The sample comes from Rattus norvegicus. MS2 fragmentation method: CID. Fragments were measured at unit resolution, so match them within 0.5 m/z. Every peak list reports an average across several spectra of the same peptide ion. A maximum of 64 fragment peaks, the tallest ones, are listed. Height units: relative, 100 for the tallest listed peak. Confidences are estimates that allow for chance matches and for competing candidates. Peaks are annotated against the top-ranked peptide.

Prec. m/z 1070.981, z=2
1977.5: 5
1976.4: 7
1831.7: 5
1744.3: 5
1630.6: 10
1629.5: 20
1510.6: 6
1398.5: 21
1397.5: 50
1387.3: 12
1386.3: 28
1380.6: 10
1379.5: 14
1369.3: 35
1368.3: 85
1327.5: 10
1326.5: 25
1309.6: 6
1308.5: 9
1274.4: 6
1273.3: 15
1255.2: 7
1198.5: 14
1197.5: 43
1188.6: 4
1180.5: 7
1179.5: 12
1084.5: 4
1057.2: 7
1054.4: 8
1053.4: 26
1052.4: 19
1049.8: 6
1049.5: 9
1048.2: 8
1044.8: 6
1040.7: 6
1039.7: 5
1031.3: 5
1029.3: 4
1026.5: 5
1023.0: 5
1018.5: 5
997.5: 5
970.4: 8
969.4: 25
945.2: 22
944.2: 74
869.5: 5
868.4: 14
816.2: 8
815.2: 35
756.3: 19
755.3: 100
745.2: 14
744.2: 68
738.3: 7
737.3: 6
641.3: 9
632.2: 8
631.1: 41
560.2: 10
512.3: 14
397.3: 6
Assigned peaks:
397.3	y(3)
512.3	y(4)
560.2	b(5)
631.1	b(6)
632.2	b(6) iso1
641.3	y(5)
737.3	y(6)-H2O
738.3	y(6)-NH3
744.2	b(7)
745.2	b(7) iso1
755.3	y(6)
756.3	y(6) iso1
815.2	b(8)
816.2	b(8) iso1
868.4	y(7)
869.5	y(7) iso1
944.2	b(9)
945.2	b(9) iso1
969.4	y(8)
970.4	y(8) iso1
1029.3	a(10)
1057.2	b(10)
1084.5	y(9)
1179.5	y(10)-H2O
1197.5	y(10)
1198.5	y(10) iso1
1273.3	b(12)
1274.4	b(12) iso1
1308.5	y(11)-H2O
1326.5	y(11)
1327.5	y(11) iso1
1379.5	y(12)-H2O
1380.6	y(12)-H2O iso1
1386.3	b(13)
1387.3	b(13) iso1
1397.5	y(12)
1398.5	y(12) iso1
1510.6	y(13)
1629.5	b(15)
1630.6	b(15) iso1
1831.7	b(17)
Putative peptide: Q[-17.0265]AFDDAIAELDTLNEDSYK - near certain
Modifications: cyclisation to pyroglutamate on Q1
Bonds covered: 13 of 18
Protein match: 14-3-3 protein eta (Ywhah, P68511)
Taxon: Rattus norvegicus
Order not shown by the fragments: Q1-D5, Y18-K19